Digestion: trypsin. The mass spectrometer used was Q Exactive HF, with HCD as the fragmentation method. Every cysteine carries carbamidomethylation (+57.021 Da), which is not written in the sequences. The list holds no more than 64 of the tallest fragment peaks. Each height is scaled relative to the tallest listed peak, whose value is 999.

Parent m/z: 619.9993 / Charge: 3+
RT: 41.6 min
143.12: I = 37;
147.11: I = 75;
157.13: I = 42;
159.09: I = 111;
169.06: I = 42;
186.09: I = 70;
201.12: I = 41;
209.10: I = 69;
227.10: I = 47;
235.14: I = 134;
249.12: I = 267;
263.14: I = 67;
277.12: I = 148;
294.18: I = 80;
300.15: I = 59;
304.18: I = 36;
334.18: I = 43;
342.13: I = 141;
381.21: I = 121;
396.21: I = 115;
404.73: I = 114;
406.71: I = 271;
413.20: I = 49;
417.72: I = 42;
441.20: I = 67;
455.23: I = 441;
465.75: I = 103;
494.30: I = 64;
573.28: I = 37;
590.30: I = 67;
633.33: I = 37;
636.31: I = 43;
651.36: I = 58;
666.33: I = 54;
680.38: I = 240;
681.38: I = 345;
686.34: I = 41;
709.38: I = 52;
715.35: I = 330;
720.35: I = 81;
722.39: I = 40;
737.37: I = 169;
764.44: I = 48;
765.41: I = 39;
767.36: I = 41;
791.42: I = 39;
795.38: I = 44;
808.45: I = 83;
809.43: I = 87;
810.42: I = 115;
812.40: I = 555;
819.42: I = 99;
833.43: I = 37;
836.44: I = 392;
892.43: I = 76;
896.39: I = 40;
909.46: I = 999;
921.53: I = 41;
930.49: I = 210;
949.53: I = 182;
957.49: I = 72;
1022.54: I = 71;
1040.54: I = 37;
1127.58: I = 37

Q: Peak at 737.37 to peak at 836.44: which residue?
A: Taking the difference yields 99.07, in agreement with valine (V), residue mass 99.07.

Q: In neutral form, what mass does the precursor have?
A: Computed: 1856.976 Da. Method: (m/z − 1.00728) × 3.

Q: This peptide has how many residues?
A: Residue count: 16.

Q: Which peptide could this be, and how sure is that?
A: ANGPLHFVIPPPREWQ
Probability correct: 0.99
Also possible: none close

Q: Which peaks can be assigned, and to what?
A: 715.35: y5; 812.40: y6; 406.71: y6^2; 909.46: y7; 455.23: y7^2; 1022.54: y8; 808.45: y13^2; 186.09: b2; 590.30: b6; 737.37: b7; 836.44: b8; 949.53: b9; 795.38: y6-NH3; 892.43: y7-NH3; 169.06: b2-NH3; 573.28: b6-NH3; 720.35: b7-NH3; 819.42: b8-NH3; 709.38: a7; 921.53: a9; 159.09: imm W

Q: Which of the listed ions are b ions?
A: b2, b6, b7, b8 and b9.

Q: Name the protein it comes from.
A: 12S seed storage protein CRD (CRD, Q9ZWA9), residues 249 to 264 (shared; other genes: 2).